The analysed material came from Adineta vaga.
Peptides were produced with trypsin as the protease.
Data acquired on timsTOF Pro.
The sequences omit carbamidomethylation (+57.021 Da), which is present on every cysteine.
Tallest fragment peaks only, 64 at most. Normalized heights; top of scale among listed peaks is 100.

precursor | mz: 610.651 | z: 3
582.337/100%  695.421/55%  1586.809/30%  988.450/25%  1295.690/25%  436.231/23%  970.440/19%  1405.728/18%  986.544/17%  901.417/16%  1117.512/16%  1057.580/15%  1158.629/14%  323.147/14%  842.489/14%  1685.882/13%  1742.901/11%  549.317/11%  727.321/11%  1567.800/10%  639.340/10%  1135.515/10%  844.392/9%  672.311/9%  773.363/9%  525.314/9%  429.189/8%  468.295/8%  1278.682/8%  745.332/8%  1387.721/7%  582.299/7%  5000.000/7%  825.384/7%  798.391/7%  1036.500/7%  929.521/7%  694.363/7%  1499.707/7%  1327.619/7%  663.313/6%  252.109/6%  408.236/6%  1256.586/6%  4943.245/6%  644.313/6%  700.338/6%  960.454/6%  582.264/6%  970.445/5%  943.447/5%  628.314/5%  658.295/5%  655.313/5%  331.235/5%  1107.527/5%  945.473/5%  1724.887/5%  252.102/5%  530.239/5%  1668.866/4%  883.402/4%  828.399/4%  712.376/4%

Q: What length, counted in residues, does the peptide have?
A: The peptide is 18 residues long.

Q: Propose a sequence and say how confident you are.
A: SGVYQHTAGSFLGGHAIK (prob. 0.99)

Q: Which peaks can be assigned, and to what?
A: y3 (331.235), y4 (468.295), y5 (525.314), y6 (582.337), y7 (695.421), y8 (842.489), y9 (929.521), y10 (986.544), y11 (1057.580), y12 (1158.629), y13 (1295.690), y14^2+ (712.376), y15 (1586.809), y16 (1685.882), y17 (1742.901), b6 (672.311), b7 (773.363), b8 (844.392), b9 (901.417), b10 (988.450), b11 (1135.515), b15 (1499.707), y13-18^2+ (639.340), y14-18 (1405.728), y16-17 (1668.866), y17-18 (1724.887), b9-18 (883.402), b10-18 (970.440), b11-18 (1117.512), b13-18^2+ (644.313), a10 (960.454), a11 (1107.527), GGH internal (252.109), GGHA internal (323.147), YQH internal (429.189), YQHT internal (530.239)

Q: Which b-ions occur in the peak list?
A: b6, b7, b8, b9, b10, b11 and b15.